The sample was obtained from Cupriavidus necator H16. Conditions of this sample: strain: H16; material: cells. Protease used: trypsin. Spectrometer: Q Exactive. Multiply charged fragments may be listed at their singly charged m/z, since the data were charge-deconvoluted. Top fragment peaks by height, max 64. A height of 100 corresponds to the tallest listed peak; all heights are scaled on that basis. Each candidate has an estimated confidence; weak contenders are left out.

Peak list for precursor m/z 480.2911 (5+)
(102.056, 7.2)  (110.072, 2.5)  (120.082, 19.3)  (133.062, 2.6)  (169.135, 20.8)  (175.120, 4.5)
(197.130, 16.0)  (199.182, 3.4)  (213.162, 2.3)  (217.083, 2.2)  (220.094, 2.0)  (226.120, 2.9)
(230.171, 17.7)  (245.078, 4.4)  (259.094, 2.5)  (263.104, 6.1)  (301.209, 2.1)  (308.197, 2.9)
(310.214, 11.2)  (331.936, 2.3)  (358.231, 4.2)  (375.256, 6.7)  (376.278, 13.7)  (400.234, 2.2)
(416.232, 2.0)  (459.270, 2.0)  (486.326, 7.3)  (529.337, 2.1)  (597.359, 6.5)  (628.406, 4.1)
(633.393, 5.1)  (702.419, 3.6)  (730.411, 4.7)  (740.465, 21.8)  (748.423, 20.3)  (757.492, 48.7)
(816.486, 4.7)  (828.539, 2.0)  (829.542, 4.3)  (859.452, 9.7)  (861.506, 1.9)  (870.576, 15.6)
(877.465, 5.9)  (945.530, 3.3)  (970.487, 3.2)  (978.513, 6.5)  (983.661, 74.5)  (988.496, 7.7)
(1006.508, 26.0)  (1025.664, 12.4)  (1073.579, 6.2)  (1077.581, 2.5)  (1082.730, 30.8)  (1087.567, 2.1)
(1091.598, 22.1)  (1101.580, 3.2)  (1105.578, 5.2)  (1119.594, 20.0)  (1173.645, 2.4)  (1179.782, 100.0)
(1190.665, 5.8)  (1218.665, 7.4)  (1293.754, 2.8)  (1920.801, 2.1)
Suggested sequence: AGK[TMT6plex]FDEEIVPVLIPQRK[TMT6plex], very strong, 99%
Modifications: a TMT 6/10/11-plex tag on K3 and a TMT 6/10/11-plex tag on K17; Elemental formula: C105[13C]8H187N25[15N]2O29; Calculated monoisotopic mass: 2396.4197 Da; Mass error: -0.2 ppm; Backbone bonds with an ion: 12 of 16; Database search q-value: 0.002; Source protein: Acetyl-CoA acetyltransferase (phaA, P14611); Protein's organism: Cupriavidus necator; Neutral mass: 2396.419 Da; Order taken from the database: A1-K3, P14-R16
Peak annotations: 376.278 = y1, 757.492 = y4, 870.576 = y5, 983.661 = y6, 1082.730 = y7, 1179.782 = y8, 486.326 = b3, 633.393 = b4, 748.423 = b5, 877.465 = b6, 1006.508 = b7, 1119.594 = b8, 1218.665 = b9, 740.465 = y4-NH3, 308.197 = b4-H2O^2, 730.411 = b5-H2O, 859.452 = b6-H2O, 988.496 = b7-H2O, 1101.580 = b8-H2O, 978.513 = a7, 1091.598 = a8, 1190.665 = a9, 169.135 = VP-CO internal, 197.130 = VP internal, 213.162 = IV internal, 217.083 = DE-CO internal, 226.120 = PQ internal, 245.078 = DE internal, 259.094 = EE internal, 263.104 = FD internal, 310.214 = IVP internal, 102.056 = E immonium, 120.082 = F immonium, 230.171 = cleaved tag